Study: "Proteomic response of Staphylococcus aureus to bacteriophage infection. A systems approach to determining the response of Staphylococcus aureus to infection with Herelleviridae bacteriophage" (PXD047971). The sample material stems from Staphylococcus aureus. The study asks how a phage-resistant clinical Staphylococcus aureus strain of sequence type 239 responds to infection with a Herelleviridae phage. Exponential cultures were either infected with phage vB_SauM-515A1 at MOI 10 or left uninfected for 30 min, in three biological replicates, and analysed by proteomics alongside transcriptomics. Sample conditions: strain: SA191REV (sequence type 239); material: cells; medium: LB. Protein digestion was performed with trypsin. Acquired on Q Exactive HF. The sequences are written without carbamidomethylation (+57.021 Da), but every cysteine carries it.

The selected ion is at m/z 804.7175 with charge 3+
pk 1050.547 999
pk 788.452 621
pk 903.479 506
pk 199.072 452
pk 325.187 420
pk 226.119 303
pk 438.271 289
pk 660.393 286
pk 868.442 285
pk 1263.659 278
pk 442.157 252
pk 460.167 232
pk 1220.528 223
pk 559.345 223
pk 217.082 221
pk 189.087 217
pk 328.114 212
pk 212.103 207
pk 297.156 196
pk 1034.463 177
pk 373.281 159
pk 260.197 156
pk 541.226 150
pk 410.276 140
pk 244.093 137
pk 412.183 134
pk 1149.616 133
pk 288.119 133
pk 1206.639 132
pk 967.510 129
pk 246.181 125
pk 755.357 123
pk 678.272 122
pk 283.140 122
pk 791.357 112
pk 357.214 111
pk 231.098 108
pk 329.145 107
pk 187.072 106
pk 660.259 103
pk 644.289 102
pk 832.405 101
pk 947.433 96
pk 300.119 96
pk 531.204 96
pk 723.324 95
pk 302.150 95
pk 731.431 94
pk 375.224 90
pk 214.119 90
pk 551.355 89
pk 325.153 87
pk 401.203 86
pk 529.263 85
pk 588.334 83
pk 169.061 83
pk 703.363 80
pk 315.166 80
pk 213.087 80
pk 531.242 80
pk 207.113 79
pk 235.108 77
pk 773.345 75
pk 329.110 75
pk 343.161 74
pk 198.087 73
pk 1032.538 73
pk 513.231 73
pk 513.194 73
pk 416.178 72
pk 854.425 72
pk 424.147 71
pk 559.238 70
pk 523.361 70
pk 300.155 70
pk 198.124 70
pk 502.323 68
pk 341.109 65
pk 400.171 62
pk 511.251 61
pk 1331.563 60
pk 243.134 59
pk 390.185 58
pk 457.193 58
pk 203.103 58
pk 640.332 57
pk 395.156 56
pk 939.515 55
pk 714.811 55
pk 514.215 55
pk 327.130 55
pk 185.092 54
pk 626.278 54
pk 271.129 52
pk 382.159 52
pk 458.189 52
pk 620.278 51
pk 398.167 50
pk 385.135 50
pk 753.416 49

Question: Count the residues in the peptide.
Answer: A total of 22 residues.

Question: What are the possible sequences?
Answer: IPNLISDDVPQGESDEDNVEVK (near certain, 99%)

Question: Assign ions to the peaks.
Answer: 246.181 -> y2 | 375.224 -> y3 | 588.334 -> y5 | 703.363 -> y6 | 832.405 -> y7 | 947.433 -> y8 | 1034.463 -> y9 | 1220.528 -> y11 | 723.324 -> y13²⁺ | 325.187 -> b3 | 438.271 -> b4 | 551.355 -> b5 | 753.416 -> b7 | 868.442 -> b8 | 967.510 -> b9 | 357.214 -> y3-H2O | 1331.563 -> y12-NH3 | 714.811 -> y13-NH3²⁺ | 410.276 -> a4 | 523.361 -> a5 | 939.515 -> a9